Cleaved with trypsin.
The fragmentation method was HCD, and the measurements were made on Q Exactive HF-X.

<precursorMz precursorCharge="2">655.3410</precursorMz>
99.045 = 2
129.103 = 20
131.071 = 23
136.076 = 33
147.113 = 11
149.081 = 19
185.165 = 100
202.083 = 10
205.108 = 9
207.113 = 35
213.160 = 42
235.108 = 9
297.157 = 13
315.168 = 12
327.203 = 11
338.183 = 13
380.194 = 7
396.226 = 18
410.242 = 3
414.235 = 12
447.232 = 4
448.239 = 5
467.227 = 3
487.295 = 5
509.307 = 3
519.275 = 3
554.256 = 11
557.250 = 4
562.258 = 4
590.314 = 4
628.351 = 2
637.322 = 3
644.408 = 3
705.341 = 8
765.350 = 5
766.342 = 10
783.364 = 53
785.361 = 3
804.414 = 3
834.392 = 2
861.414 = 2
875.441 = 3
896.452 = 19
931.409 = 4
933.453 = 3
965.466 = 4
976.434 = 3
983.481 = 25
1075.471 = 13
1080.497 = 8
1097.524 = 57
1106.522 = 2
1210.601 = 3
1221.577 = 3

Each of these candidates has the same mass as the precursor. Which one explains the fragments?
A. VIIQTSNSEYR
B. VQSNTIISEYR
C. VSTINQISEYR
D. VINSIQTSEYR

Pick D, VINSIQTSEYR. Matched b and y ion counts: 6 for A, 5 for B, 4 for C and 11 for D.

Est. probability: 0.99
Labelled peaks: y(2) +YR 338.183, y(3) +E 467.227, y(4) +S 554.256, y(6) +QT 783.364, y(7) +I 896.452, y(8) +S 983.481, y(9) +N 1097.524, y(10) +I 1210.601, b(2) +VI 213.160, b(3) +N 327.203, b(4) +S 414.235, y(6)-H2O 765.350, y(6)-NH3 766.342, y(8)-H2O 965.466, y(9)-NH3 1080.497, b(4)-H2O 396.226, b(5)-H2O 509.307, a(2) 185.165, NS internal 202.083, INS-H2O internal 297.157, INS internal 315.168, Y immonium 136.076